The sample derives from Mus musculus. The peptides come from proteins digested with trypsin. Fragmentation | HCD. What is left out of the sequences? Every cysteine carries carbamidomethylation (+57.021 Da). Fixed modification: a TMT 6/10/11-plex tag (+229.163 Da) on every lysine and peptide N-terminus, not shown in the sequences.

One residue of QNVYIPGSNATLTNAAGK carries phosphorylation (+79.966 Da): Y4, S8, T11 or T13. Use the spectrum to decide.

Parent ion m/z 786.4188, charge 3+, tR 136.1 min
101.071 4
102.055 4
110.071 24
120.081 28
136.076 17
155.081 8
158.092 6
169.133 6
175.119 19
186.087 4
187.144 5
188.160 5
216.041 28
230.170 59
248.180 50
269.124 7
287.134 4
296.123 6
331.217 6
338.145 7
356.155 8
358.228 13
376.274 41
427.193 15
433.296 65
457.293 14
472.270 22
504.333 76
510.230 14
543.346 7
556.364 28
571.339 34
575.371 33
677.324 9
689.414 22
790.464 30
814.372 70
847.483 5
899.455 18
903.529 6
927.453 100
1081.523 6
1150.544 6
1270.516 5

Y4 fits b4 at 814.372, b5 at 927.453 and b7 at 1081.523; the alternative, S8, fails to. Localization to Y4 is in line with b4 at 814.372, b5 at 927.453 and b7 at 1081.523; localization to T11 is not. ion(s): y6 at 790.464, b4 at 814.372 and b5 at 927.453 | fits: Y4 | does not fit: T13. The answer is Y4, corresponding to QNVY[Phospho]IPGSNATLTNAAGK.

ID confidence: 99%
Fragment annotation: {"y1": 376.27, "y2": 433.30, "y3": 504.33, "y4": 575.37, "y5": 689.41, "y6": 790.46, "b1": 358.23, "b2": 472.27, "b3": 571.34, "b4": 814.37, "b5": 927.45, "b7": 1081.52, "b8-H2O": 1150.54, "a3": 543.35, "a5": 899.46, "PG internal": 155.08, "NA-CO internal": 158.09, "NA internal": 186.09, "NAT-H2O internal": 269.12, "NAT internal": 287.13, "PGSN internal": 356.16, "PGSNA internal": 427.19, "imm Q": 101.07, "imm Y": 136.08, "imm Y(ph)": 216.04, "intact tag": 230.17}